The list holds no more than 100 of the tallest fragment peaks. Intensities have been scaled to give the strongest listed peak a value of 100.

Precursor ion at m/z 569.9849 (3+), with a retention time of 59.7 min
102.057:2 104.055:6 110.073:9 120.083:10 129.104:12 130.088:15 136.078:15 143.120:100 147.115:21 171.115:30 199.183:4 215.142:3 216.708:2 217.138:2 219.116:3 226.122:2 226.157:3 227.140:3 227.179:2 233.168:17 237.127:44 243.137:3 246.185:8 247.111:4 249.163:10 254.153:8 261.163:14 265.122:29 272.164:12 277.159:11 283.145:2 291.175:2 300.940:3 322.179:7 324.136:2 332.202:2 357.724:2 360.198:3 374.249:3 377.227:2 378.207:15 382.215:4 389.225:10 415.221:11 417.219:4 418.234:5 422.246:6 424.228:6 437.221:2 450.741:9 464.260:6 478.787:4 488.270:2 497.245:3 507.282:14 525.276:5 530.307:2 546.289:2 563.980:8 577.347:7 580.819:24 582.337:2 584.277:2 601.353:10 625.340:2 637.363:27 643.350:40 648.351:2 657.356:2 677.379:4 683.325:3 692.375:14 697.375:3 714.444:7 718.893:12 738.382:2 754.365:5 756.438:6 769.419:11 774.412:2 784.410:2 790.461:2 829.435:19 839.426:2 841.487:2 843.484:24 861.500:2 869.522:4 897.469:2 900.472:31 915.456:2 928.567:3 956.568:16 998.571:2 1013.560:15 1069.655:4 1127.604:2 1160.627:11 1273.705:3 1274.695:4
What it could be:
1) GLTYLFIAHDLSMVK: near certain
Mods: none; Formula: C80H126N18O21S; Monoisotopic mass: 1706.9066 Da; Mass error: +15.4 ppm; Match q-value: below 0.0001; Order taken from the database: G1-L2
Peaks accounted for: M immonium (104.055) | H immonium (110.073) | F immonium (120.083) | y1-H2O+ (129.104) | y1-NH3+ (130.088) | Y immonium (136.078) | a2+ (143.120) | y1+ (147.115) | b2+ (171.115) | int(LT) (215.142) | int(LF-CO) (233.168) | int(TY-CO) (237.127) | y2+ (246.185) | int(TY-H2O) (247.111) | int(YL-CO) (249.163) | b3-H2O+ (254.153) | int(LF) (261.163) | int(TY) (265.122) | b3+ (272.164) | int(YL) (277.159) | int(AHD) (324.136) | int(FIA) (332.202) | y3-NH3+ (360.198) | int(LFI) (374.249) | y3+ (377.227) | int(LTY) (378.207) | y7++ (415.221) | b4-H2O+ (417.219) | int(YLF) (424.228) | int(IAHD) (437.221) | y8++ (450.741) | y4+ (464.260) | y9++ (507.282) | int(TYLF) (525.276) | b5-H2O+ (530.307) | parent-H2O+++ (563.980) | y5+ (577.347) | y10++ (580.819) | y11++ (637.363) | b12-H2O++ (657.356) | b6-H2O+ (677.379) | y6+ (692.375) | y12++ (718.893) | y13++ (769.419) | b7-H2O+ (790.461) | y7+ (829.435) | b8-H2O+ (861.500) | y8+ (900.472) | y9+ (1013.560) | y10+ (1160.627) | y11+ (1273.705)

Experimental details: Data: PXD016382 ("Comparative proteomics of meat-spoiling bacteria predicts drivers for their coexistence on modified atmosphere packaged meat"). Conditions of this sample: material: bacterial cells; medium: meat simulation medium; time: exponential growth phase. The peptides come from proteins digested with trypsin. Measured on Q Exactive HF-X (HCD).